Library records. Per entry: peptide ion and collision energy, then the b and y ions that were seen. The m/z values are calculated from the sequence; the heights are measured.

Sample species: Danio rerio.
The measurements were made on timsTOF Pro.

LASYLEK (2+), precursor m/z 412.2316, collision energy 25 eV
276.155=30% [y2]
389.239=60% [y3]
435.224=33% [b4]
552.303=24% [y4]
639.335=100% [y5]
710.372=82% [y6]

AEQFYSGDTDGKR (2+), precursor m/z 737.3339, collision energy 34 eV
303.214=46% [y2]
329.146=100% [b3]
360.235=78% [y3]
475.262=49% [y4]
476.214=52% [b4]
576.310=57% [y5]
639.277=49% [b5]
691.337=23% [y6]
726.309=65% [b6]
748.358=29% [y7]
835.390=85% [y8]
998.454=42% [y9]
999.405=36% [b9]
1145.522=27% [y10]

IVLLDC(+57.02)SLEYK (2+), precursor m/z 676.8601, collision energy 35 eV
213.160=33% [b2]
310.176=39% [y2]
326.244=21% [b3]
439.219=34% [y3]
439.328=26% [b4]
552.303=35% [y4]
554.355=26% [b5]
639.335=22% [y5]
714.385=10% [b6]
799.365=60% [y6]
801.417=15% [b7]
914.392=100% [y7]
1027.476=29% [y8]
1140.561=39% [y9]
1239.629=18% [y10]

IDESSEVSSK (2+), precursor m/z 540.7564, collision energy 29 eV
321.177=64% [y3]
358.161=42% [b3]
420.245=47% [y4]
445.193=28% [b4]
532.225=26% [b5]
549.288=31% [y5]
636.320=54% [y6]
661.268=35% [b6]
723.352=39% [y7]
852.395=45% [y8]
967.421=100% [y9]

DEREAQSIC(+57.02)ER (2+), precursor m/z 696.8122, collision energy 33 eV
401.178=54% [b3]
464.192=48% [y3]
577.276=56% [y4]
664.308=48% [y5]
729.316=40% [b6]
792.367=79% [y6]
816.348=60% [b7]
863.404=100% [y7]
929.432=48% [b8]

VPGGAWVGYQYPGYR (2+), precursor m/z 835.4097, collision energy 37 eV
197.128=26% [b2]
254.150=26% [b3]
311.171=51% [b4]
382.208=25% [b5]
395.204=12% [y3]
492.257=100% [y4]
568.288=59% [b6]
655.320=10% [y5]
667.356=11% [b7]
724.378=16% [b8]
783.378=5% [y6]
887.441=17% [b9]
946.442=41% [y7]
1003.463=5% [y8]
1102.532=34% [y9]
1178.563=5% [b11]
1275.616=12% [b12]
1288.611=15% [y10]
1359.648=11% [y11]

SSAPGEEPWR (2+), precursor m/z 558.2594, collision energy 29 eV
343.161=17% [b4]
361.198=15% [y2]
400.183=8% [b5]
458.251=100% [y3]
529.225=5% [b6]
587.294=24% [y4]
658.268=17% [b7]
716.336=33% [y5]
773.358=76% [y6]
870.410=54% [y7]
941.448=4% [y8]
1028.480=9% [y9]

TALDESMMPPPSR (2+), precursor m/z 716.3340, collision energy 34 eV
262.151=19% [y2]
286.176=14% [b3]
359.204=12% [y3]
401.203=7% [b4]
456.257=13% [y4]
530.246=11% [b5]
553.309=100% [y5]
617.278=10% [b6]
684.350=22% [y6]
748.318=8% [b7]
815.390=9% [y7]
879.359=11% [b8]
902.422=7% [y8]
1031.465=13% [y9]
1073.464=11% [b10]
1146.492=6% [y10]
1259.576=13% [y11]

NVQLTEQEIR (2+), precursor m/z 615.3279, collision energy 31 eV
288.203=10% [y2]
342.177=51% [b3]
417.246=23% [y3]
455.261=29% [b4]
545.304=39% [y4]
556.309=12% [b5]
674.347=41% [y5]
775.394=100% [y6]
888.479=83% [y7]
942.453=19% [b8]
1016.537=40% [y8]
1115.605=5% [y9]

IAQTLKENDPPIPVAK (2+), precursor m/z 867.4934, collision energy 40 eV
218.150=34% [y2]
313.187=71% [b3]
317.218=11% [y3]
414.235=44% [b4]
414.271=100% [y4]
527.319=35% [b5]
527.355=11% [y5]
624.408=71% [y6]
655.414=49% [b6]
721.461=91% [y7]
784.456=12% [b7]
836.488=9% [y8]
950.531=50% [y9]
1013.526=22% [b9]
1079.573=9% [y10]
1110.579=10% [b10]
1207.668=56% [y11]
1320.716=27% [b12]
1320.752=10% [y12]

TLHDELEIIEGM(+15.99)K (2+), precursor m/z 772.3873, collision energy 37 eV
294.148=100% [y2]
351.170=96% [y3]
352.198=41% [b3]
467.225=47% [b4]
480.212=22% [y4]
593.296=18% [y5]
596.267=80% [b5]
706.380=18% [y6]
709.352=82% [b6]
835.423=53% [y7]
838.394=92% [b7]
948.507=84% [y8]
951.478=92% [b8]
1064.562=27% [b9]
1077.550=43% [y9]
1192.577=63% [y10]
1193.605=18% [b10]
1250.626=94% [b11]
1329.635=18% [y11]

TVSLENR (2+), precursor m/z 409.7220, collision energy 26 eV
289.162=84% [y2]
418.204=67% [y3]
531.289=89% [y4]
618.321=100% [y5]
717.389=29% [y6]

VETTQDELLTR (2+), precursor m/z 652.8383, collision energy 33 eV
229.118=76% [b2]
276.167=51% [y2]
330.166=71% [b3]
389.251=54% [y3]
431.214=82% [b4]
502.335=70% [y4]
559.272=60% [b5]
631.377=55% [y5]
746.404=83% [y6]
803.342=47% [b7]
874.463=100% [y7]
916.426=46% [b8]
975.511=69% [y8]
1076.558=69% [y9]
1205.601=45% [y10]